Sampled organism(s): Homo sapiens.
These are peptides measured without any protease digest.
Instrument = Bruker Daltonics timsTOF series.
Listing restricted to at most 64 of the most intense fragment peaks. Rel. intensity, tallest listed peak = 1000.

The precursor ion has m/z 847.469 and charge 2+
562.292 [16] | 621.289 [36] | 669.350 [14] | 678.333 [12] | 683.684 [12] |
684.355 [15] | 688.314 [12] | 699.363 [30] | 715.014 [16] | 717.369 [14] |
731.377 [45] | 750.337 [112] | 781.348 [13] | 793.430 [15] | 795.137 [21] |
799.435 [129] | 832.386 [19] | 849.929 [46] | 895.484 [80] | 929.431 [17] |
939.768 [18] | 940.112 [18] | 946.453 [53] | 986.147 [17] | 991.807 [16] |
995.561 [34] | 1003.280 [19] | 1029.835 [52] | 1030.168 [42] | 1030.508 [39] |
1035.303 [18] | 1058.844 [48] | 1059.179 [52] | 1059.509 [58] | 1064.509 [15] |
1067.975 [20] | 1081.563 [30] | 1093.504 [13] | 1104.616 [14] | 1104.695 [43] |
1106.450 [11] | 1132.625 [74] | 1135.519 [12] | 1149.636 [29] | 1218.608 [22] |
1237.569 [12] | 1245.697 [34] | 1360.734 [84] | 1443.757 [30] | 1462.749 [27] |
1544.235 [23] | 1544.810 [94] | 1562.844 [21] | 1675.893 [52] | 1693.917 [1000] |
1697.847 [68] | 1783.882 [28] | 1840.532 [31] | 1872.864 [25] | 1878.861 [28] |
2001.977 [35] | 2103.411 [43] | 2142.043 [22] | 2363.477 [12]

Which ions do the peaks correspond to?
562.292 y5, 699.363 y6, 895.484 y8, 799.435 b7, 995.561 b9, 1132.625 b10, 1245.697 b11, 1360.734 b12, 731.377 b13²⁺, 1562.844 b14, 1443.757 b13-H2O, 1544.810 b14-H2O, 1104.616 a10, 1693.917 p

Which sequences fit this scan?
{"SPRYPVVPVHLDTTI": 0.99}

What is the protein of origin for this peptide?
Eosinophil cationic protein (RNASE3, P12724), residues 146 to 160.